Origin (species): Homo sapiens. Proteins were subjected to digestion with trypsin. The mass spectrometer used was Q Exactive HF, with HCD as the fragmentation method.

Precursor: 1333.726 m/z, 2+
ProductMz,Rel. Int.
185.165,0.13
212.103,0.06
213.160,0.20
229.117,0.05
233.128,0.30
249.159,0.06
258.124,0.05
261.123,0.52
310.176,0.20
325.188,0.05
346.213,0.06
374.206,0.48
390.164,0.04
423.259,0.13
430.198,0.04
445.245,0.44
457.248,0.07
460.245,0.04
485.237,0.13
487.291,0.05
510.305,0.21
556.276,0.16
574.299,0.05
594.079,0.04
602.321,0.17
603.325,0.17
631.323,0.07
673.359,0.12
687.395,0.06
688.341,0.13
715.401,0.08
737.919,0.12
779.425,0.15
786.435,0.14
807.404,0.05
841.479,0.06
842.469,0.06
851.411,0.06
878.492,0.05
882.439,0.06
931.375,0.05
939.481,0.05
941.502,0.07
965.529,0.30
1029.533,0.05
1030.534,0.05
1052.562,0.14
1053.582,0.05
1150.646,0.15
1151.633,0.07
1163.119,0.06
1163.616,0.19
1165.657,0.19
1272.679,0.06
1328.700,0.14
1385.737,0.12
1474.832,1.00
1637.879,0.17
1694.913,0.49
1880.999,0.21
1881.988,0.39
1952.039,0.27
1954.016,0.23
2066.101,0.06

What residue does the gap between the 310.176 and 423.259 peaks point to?
Gap of 113.083 observed, consistent with residue mass 113.084 for leucine or isoleucine (L/I).

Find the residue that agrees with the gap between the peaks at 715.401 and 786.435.
It works out to 71.034, which fits alanine (A) (residue mass 71.037).

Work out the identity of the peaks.
- 1474.832: y12
- 261.123: internal-PY
- 1694.913: y14
- 374.206: internal-PYI
- 445.245: internal-PYIA
- 1881.988: y15 M+1
- 965.529: y8
- 233.128: internal-PY-CO
- 1952.039: y16
- 510.305: internal-PNLK(+57.02)
- 1880.999: y15
- 310.176: y2
- 213.160: b2
- 602.321: b5
- 1637.879: y13
- 1150.646: y9
- 779.425: y6
- 786.435: b7
- 688.341: internal-PYIAWG
- 423.259: y3
- 185.165: a2
- 737.919: y12^2
- 715.401: b6
- 631.323: internal-PYIAW
- 212.103: internal-PN
- 1163.119: y19^2
- 878.492: y7
- 258.124: internal-AW
- 1030.534: b9 M+1
- 1029.533: b9
- 325.188: internal-PNL
- 229.117: internal-VE
- 390.164: internal-EPY

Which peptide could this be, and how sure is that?
1. IVEPYIAWGYPNLK(+57.02)SVNELIYK, probability 90%

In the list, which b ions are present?
b2, b5, b6, b7 and b9.

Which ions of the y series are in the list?
y2, y3, y6, y7, y8, y9, y12, y13, y14, y15, y16 and y19.

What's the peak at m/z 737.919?
Ion: y12^2. m/z: 737.919. Corresponds to the last 12 residues (PNLKSVNELIYK), charge 2+.